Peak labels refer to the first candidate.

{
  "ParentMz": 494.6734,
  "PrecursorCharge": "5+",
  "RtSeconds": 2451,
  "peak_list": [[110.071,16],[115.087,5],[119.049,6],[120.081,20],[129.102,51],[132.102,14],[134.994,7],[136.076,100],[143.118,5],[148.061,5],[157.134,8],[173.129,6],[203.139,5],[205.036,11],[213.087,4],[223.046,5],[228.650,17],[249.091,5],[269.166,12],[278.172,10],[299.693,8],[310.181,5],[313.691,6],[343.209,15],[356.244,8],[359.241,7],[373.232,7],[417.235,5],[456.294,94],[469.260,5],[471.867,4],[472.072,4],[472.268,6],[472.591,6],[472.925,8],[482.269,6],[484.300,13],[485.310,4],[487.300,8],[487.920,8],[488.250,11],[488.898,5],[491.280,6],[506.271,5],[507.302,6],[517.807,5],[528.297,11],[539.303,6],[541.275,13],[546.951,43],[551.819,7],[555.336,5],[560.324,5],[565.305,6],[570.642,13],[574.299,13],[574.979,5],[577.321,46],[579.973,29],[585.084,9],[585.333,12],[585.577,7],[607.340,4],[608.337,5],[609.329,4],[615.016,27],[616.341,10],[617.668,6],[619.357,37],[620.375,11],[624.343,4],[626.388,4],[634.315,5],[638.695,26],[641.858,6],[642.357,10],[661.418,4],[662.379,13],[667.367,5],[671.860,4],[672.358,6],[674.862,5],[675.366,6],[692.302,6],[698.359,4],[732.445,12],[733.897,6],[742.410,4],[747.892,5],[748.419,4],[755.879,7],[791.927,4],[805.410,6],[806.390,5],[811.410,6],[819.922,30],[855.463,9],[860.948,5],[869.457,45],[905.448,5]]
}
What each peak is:
y1+ +I: 132.102
y3+ +AR: 359.241
y4+ +P: 456.294
y4++: 228.650
y5+ +Y: 619.357
y5++: 310.181
y6+ +I: 732.445
b7++: 417.235
b14++: 819.922
b14+++: 546.951
b15++ +V: 869.457
b15+++: 579.973
b16+++ +I: 617.668
y12-H2O++: 672.358
b14-NH3++: 811.410
b15-NH3++: 860.948
immonium H: 110.071
immonium F: 120.081
immonium Y: 136.076
Leading candidate: KDKPHNIFKRDGSDVIYPARI, probable, 90%
PTMs: none
Calculated monoisotopic mass: 2468.3288 Da
Matched intensity: 42%
From protein: DnaJ homolog subfamily B member 1 (DNAJB1, P25685)
Order taken from the database: K1-I7, F8-D14, A19-R20

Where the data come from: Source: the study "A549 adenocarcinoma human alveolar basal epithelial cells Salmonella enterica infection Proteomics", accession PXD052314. Species in the dataset: Escherichia coli and Homo sapiens. Conditions of this sample: strain: A549; material: cells. No protease digestion was performed before the peptides were measured. Acquisition: HCD on Orbitrap Exploris 480.